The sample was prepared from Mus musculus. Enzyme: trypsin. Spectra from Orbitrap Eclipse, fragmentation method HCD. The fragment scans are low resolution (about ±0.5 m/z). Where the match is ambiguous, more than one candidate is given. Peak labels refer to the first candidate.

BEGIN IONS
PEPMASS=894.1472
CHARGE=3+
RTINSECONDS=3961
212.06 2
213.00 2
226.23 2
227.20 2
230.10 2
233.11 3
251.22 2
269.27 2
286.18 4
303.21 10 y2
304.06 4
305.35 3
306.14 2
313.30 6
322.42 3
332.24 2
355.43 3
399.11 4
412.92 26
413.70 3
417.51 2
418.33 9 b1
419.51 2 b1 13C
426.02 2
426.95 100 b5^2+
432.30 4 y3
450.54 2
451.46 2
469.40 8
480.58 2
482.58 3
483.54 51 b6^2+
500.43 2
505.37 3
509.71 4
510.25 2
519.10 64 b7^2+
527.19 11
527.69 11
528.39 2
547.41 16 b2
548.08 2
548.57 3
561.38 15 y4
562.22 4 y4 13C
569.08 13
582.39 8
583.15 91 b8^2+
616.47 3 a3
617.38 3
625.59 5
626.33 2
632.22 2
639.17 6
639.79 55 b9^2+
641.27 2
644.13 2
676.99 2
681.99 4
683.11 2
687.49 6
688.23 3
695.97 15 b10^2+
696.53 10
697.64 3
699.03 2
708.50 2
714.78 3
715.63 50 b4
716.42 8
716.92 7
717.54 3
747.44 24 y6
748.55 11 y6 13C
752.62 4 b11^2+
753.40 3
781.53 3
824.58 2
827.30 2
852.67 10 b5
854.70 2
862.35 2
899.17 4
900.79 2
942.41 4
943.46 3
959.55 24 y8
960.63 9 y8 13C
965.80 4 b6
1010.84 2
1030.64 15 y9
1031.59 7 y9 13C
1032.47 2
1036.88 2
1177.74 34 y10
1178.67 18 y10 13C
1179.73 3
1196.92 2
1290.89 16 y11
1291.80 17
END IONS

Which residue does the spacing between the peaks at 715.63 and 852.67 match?
Between the peaks lies a gap of 137.04, matching histidine (H), for which the residue mass is 137.06.

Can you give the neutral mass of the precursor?
2679.420 Da. Working: subtract the proton mass 1.00728 from the m/z, then multiply by 3.

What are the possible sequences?
(tmtpro)-LEPAHLAQLLLFAPDADEEQR
Reliability: almost certain, 99%

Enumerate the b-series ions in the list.
b1, b2, b4, b5, b6, b7, b8, b9, b10 and b11.

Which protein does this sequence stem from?
Delphilin (Grid2ip, Q0QWG9), residues 921 to 941.